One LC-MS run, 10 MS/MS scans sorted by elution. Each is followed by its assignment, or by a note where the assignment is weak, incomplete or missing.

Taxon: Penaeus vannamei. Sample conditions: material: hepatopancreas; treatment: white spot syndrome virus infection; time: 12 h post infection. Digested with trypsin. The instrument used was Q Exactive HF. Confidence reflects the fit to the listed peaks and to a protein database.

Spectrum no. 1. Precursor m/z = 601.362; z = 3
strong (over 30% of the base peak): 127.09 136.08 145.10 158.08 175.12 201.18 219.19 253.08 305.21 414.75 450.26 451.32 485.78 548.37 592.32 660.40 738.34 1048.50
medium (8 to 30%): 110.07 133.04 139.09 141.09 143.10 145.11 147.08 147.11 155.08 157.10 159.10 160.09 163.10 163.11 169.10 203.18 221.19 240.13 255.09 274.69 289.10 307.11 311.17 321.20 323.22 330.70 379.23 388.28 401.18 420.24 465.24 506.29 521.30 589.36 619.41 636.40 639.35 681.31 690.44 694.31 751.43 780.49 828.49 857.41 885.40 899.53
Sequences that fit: {"(+304.21)-AAAAAPAAAAAAAPK(+304.21)": "99%"}
Mods: an iTRAQ 8-plex tag on the N-terminus and an iTRAQ 8-plex tag on K15
Backbone bonds with an ion: 8 of 14
Protein match: 60S acidic ribosomal protein P0 (C7M84_022653, A0A3R7T0I1)
Protein positions: 279-293
Peak annotations: y1 (451.32), y2 (548.37), y2++ (274.69), y3 (619.41), y4 (690.44), b4 (589.36), b5 (660.40), b7 (828.49), b8 (899.53)

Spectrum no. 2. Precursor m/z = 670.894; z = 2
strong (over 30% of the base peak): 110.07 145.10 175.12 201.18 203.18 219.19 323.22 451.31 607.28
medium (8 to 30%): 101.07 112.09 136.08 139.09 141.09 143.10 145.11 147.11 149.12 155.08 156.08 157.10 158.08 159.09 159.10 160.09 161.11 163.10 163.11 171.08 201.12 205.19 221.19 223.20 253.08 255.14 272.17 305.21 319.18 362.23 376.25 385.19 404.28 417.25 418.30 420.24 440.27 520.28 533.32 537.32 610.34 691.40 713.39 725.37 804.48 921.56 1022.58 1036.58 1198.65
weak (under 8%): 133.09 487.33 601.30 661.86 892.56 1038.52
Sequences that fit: {"(+304.21)-DLTGIPPAPR": "99%"}
Mods: an iTRAQ 8-plex tag on the N-terminus
Backbone bonds with an ion: 7 of 9
Peak annotations: y1 (175.12), y2 (272.17), y4 (440.27), y5 (537.32), y9 (921.56), b1 (420.24), b2 (533.32), b4 (691.40), b5 (804.48), y2-NH3 (255.14), y5-NH3 (520.28), imm(R-NH3) (112.09)

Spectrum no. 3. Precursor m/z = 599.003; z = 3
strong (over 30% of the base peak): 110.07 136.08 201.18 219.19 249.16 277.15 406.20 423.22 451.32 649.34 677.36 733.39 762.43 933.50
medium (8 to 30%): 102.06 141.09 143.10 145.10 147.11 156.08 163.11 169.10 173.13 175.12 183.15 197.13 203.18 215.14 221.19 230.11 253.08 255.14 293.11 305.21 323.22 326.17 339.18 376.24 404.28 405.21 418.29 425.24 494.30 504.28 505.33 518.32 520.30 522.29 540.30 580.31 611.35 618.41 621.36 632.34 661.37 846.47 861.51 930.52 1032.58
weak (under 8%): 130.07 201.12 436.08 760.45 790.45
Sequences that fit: {"(+304.21)-ASGEIVSITQVTER with an M+1 precursor": "99%"}
Mods: an iTRAQ 8-plex tag on the N-terminus
Backbone bonds with an ion: 10 of 13
Peak annotations: y1 (175.12), y3 (405.21), y4 (504.28), y5 (632.34), y6 (733.39), y7 (846.47), y8 (933.50), y9 (1032.58), b3 (520.30), b4 (649.34), b5 (762.43), b6 (861.51), b7-H2O (930.52), a4 (621.36), imm(E) (102.06)

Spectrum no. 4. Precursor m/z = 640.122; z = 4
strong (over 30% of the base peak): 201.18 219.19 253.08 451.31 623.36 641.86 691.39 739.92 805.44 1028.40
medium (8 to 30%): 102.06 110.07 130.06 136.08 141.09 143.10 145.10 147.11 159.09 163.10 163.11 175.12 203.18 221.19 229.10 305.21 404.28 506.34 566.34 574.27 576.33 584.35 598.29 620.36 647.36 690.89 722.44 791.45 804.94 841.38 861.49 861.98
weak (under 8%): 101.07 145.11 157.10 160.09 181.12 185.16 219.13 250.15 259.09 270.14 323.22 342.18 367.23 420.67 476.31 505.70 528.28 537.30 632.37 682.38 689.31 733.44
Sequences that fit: {"(+304.21)-VK(+304.21)DTDDVPMILVGN(+0.98)K(+304.21)": "99%"}
Mods: an iTRAQ 8-plex tag on the N-terminus, an iTRAQ 8-plex tag on K2, deamidation on N14 and an iTRAQ 8-plex tag on K15
Backbone bonds with an ion: 12 of 14
Peak annotations: y1 (451.31), y2 (566.34), y3 (623.36), y4 (722.44), b1 (404.28), b3++ (476.31), b5++ (584.35), b6++ (641.86), b7++ (691.39), b8++ (739.92), b9++ (805.44), b10++ (861.98), b7-H2O++ (682.38), VG internal (157.10), PM internal (229.10), PMI internal (342.18)

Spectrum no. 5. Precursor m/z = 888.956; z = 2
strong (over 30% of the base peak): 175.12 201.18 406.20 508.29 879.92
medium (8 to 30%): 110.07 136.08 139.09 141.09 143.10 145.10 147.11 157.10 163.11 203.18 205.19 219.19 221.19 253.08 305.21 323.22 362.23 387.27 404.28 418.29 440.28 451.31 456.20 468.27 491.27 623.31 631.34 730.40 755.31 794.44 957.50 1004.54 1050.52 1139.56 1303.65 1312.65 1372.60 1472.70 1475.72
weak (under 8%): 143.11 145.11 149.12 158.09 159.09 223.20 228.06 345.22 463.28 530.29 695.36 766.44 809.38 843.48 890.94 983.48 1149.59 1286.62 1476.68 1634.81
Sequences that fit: {"(+304.21)-GEFGVYLVSDGSSR": "99%"}
Mods: an iTRAQ 8-plex tag on the N-terminus
Backbone bonds with an ion: 8 of 13
Protein match: Complex I-49kD (C7M84_003108, A0A3R7QGI7)
Protein positions: 410-423
Peak annotations: y1 (175.12), y4 (406.20), y9 (983.48), y11 (1139.56), y12 (1286.62), b1 (362.23), b2 (491.27), b4 (695.36), b5 (794.44), b6 (957.50), y1-NH3 (158.09), a2 (463.28), imm(Y) (136.08)

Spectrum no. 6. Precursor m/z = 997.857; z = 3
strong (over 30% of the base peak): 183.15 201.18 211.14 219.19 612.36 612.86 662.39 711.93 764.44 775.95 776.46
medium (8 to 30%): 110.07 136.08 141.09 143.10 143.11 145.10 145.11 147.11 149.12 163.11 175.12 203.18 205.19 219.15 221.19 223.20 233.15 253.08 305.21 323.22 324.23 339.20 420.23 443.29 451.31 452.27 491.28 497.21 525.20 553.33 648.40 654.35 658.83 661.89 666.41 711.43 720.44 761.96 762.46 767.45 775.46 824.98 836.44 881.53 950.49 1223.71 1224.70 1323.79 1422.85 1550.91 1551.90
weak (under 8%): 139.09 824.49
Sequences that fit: {"SQDGHPFK(+304.21)DILELDTNLPSEK(+304.21)": "75%", "something else": "25%"}
Peak annotations: y1 (451.31), y4 (764.44), b5 (525.20), b9++ (658.83), b12++ (836.44), b14++ (950.49), a5 (497.21), imm(H) (110.07)

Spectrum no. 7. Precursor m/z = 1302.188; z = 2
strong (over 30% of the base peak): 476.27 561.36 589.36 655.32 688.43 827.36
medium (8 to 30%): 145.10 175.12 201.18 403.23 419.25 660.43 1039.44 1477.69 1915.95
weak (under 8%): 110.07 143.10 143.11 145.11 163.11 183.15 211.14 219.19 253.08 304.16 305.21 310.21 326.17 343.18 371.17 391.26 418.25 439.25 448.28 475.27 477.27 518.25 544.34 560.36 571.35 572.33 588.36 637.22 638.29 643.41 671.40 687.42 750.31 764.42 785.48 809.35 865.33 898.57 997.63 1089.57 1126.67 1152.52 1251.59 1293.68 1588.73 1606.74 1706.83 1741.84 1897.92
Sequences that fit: {"(+304.21)-NGLVPIVEPEVLPDGDHDLDR": "99%"}
Mods: an iTRAQ 8-plex tag on the N-terminus
Backbone bonds with an ion: 16 of 20
Peak annotations: y1 (175.12), y3 (403.23), y4 (518.25), y5 (655.32), y7 (827.36), y9 (1039.44), y10 (1152.52), y11 (1251.59), y13 (1477.69), y14 (1606.74), y17 (1915.95), b1 (419.25), b2 (476.27), b3 (589.36), b4 (688.43), b5 (785.48), b6 (898.57), b7 (997.63), b8 (1126.67), y5-NH3 (638.29), y7-H2O (809.35), y14-H2O (1588.73), y17-H2O (1897.92), b3-H2O (571.35), b3-NH3 (572.33), b4-NH3 (671.40), a1 (391.26), a2 (448.28), a3 (561.36), a4 (660.43), parent-NH3++ (1293.68), PI-CO internal (183.15), PI internal (211.14), LVP internal (310.21), VEP internal (326.17), PIVE internal (439.25), PDGDHD internal (637.22), imm(H) (110.07)

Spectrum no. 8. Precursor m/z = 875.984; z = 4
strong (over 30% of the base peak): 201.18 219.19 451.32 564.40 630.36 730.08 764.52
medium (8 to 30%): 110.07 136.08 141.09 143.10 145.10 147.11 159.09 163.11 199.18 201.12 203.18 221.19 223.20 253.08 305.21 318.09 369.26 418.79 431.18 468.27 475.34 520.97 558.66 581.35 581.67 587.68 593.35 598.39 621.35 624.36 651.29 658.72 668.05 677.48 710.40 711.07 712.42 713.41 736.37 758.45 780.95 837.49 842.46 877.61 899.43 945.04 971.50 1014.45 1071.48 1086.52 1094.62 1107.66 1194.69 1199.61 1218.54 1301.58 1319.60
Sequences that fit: {"(+304.21)-K(+304.21)VLSANSDHLSQIEGLLDEEDFK(+304.21) with an M+1 precursor": "99%"}
Mods: an iTRAQ 8-plex tag on the N-terminus, an iTRAQ 8-plex tag on K1 and an iTRAQ 8-plex tag on K23
Backbone bonds with an ion: 18 of 22
Peak annotations: y1 (451.32), y2 (598.39), y3 (713.41), y4 (842.46), y5 (971.50), y6 (1086.52), y7 (1199.61), b1++ (369.26), b2++ (418.79), b3++ (475.34), b8++ (712.42), b9++ (780.95), b9+++ (520.97), b10++ (837.49), b10+++ (558.66), b11+++ (587.68), b12++ (945.04), b12+++ (630.36), b13+++ (668.05), b14+++ (711.07), b15++ (1094.62), b15+++ (730.08), y2-NH3 (581.35), imm(H) (110.07)

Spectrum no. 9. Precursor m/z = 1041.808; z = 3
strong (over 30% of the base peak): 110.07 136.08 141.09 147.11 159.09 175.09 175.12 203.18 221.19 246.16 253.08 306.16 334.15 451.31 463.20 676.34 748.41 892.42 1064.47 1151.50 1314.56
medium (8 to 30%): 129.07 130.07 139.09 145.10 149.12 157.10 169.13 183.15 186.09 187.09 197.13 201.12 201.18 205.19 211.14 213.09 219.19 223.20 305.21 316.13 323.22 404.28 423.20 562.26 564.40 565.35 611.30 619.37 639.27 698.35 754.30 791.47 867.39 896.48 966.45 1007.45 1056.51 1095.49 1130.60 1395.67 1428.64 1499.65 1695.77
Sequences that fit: {"FWEVISDEHGIDPVGQYSGDTDMQLER": "90%"}
Mods: none
Backbone bonds with an ion: 12 of 26
Peak annotations: y1 (175.12), y5 (676.34), y7 (892.42), y8 (1007.45), y9 (1064.47), y10 (1151.50), y11 (1314.56), y13 (1499.65), y15 (1695.77), b2 (334.15), b3 (463.20), b4 (562.26), b12 (1428.64), a2 (306.16), VG internal (157.10), PV-CO internal (169.13), GQ internal (186.09), PV internal (197.13), IS internal (201.12), DP internal (213.09), HGID internal (423.20), imm(H) (110.07), imm(Y) (136.08), imm(W) (159.09)

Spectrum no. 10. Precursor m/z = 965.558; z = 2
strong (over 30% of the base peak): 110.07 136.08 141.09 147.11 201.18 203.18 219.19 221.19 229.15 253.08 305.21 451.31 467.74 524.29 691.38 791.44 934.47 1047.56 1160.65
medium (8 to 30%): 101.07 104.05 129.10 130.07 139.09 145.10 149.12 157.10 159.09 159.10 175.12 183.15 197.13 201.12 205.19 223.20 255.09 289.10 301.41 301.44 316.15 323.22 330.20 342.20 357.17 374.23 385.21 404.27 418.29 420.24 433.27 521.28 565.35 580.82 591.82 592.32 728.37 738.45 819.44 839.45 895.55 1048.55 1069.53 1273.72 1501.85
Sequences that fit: {"(+304.21)-SEAVQDLLLLDVTPL": "99%"}
Mods: an iTRAQ 8-plex tag on the N-terminus
Backbone bonds with an ion: 11 of 14
Peak annotations: y2 (229.15), y3 (330.20), b2 (521.28), b3 (592.32), b4 (691.38), b5 (819.44), b6 (934.47), b7 (1047.56), b8 (1160.65), b9 (1273.72), b11 (1501.85), DVT internal (316.15), DLL internal (342.20), QDL internal (357.17), imm(Q) (101.07)